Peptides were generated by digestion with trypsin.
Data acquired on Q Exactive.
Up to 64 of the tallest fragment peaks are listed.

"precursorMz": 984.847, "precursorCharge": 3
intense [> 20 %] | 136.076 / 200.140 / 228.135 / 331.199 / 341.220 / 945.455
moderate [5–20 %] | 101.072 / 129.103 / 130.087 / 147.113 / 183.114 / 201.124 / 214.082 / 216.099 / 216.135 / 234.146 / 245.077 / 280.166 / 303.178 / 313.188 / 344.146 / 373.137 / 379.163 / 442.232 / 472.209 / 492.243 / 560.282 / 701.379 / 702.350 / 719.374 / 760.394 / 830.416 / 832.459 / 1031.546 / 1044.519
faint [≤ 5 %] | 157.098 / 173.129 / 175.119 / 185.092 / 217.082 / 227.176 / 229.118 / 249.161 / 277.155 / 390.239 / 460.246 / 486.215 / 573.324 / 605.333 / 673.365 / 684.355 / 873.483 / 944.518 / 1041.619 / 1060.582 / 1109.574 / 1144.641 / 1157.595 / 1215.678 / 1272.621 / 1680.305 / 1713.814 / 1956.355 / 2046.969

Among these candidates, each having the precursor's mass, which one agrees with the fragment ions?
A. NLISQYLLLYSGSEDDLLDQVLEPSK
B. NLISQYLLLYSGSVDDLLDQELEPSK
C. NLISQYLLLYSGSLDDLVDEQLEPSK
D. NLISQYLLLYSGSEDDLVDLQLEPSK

Candidate C, NLISQYLLLYSGSLDDLVDEQLEPSK.

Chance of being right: 0.99
Ion assignments:
331.199 y3
200.140 a2
136.076 imm Y
228.135 b2
341.220 b3
945.455 y8
234.146 y2
442.232 y4-H2O
1044.519 y9
147.113 y1
344.146 int LDD
216.135 y2-H2O
129.103 y1-H2O
201.124 int IS
183.114 int IS-H2O
702.350 b6-NH3
216.099 int SQ
373.137 int DEQ
130.087 y1-NH3
379.163 int SQY
245.077 int DE
313.188 y3-H2O
101.072 imm Q
719.374 b6
832.459 b7
492.243 int ISQY
701.379 y6
830.416 y7
277.155 int YL
1272.621 y11
157.098 y3-H2O++
573.324 y5
390.239 int YLL
185.092 int PS
227.176 int LI
249.161 int YL-CO
684.355 y6-NH3
1713.814 y16-H2O
460.246 y4
173.129 int IS-CO
217.082 int DE-CO
1157.595 y10
229.118 int LD